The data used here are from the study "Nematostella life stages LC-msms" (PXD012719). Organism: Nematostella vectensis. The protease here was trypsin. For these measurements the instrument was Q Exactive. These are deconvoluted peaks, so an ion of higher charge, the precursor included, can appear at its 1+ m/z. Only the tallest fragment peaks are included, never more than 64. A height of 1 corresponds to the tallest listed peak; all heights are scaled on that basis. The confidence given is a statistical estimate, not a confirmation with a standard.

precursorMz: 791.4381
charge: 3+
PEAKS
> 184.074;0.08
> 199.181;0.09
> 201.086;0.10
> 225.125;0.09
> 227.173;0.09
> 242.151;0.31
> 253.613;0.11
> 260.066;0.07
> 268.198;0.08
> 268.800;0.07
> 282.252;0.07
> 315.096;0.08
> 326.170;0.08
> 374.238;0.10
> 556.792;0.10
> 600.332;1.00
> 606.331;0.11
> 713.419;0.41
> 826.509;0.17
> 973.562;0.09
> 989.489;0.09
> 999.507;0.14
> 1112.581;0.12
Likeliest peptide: LQSEEIVAELVTSFLLPEVQK 90%
Calculated mass: 2371.2886 Da
Error: +1.6 ppm
Intensity explained: 77%
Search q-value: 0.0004
Organism: Nematostella vectensis
Neutral mass: 2371.292 Da
Ion assignments:
y5: 600.332
y6: 713.419
b2: 242.151
y7: 826.509
b9: 999.507
b10: 1112.581
y3: 374.238
int. AE: 201.086
int. LL: 227.173
b2-NH3: 225.125
int. LL-CO: 199.181
y8: 973.562
int. PEV: 326.170